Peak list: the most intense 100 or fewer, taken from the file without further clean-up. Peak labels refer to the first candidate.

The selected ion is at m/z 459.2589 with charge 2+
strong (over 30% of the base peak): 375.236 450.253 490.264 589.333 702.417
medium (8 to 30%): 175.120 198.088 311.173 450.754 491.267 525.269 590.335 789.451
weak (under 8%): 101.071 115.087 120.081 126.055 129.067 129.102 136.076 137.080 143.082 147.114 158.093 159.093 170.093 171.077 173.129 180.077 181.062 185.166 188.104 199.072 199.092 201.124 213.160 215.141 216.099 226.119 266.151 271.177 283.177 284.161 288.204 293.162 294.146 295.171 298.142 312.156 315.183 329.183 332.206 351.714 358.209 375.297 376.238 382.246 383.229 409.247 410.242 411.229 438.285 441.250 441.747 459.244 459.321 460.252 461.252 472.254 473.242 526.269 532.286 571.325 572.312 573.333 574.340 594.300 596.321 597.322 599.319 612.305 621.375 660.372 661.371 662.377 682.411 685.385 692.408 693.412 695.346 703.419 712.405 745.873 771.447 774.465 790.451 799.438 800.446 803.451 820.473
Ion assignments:
175.120,y1
288.204,y2
375.236,y3
490.264,y4
589.333,y5
295.171,y5++
702.417,y6
351.714,y6++
789.451,y7
216.099,b2
329.183,b3
158.093,y1-NH3
271.177,y2-NH3
358.209,y3-NH3
472.254,y4-H2O
473.242,y4-NH3
571.325,y5-H2O
572.312,y5-NH3
685.385,y6-NH3
771.447,y7-H2O
198.088,b2-H2O
199.072,b2-NH3
311.173,b3-H2O
312.156,b3-NH3
410.242,b4-H2O
411.229,b4-NH3
525.269,b5-H2O
612.305,b6-H2O
101.071,a1
188.104,a2
450.253,precursor-H2O++
173.129,internal SI-CO
185.166,internal IV-CO
201.124,internal SI
213.160,internal IV
199.092,b2-H2O isotope
376.238,y3 isotope
450.754,precursor-H2O++ isotope
491.267,y4 isotope
526.269,b5-H2O isotope
590.335,y5 isotope
703.419,y6 isotope
790.451,y7 isotope
ID: QSIVDSLR (confidence 99%)
Formula: C38H68N12O14
Calculated mass: 916.4978 Da
Cleavages seen: 7 of 7
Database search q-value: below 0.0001
Protein match: Ribose 5-phosphate isomerase, putative (DVU_1580, Q72BQ4)
Protein positions: 18-25
Organism: Nitratidesulfovibrio vulgaris
Neutral mass: 916.503 Da
Likely also present: RAPLPFYAGGTAR (3+), giving b4 438.285, y5 461.252, y6 532.286, b6 682.411, y7 695.346

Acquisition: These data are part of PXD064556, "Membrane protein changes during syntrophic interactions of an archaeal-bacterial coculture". The study covers Nitratidesulfovibrio vulgaris str. Hildenborough and Methanococcus maripaludis S2. Conditions of this sample: material: whole cells; medium: CCMA medium, anaerobic, 37 °C; time: stationary phase. Enzymatic digestion was performed using trypsin. Spectra from Orbitrap Exploris 480, fragmentation method HCD.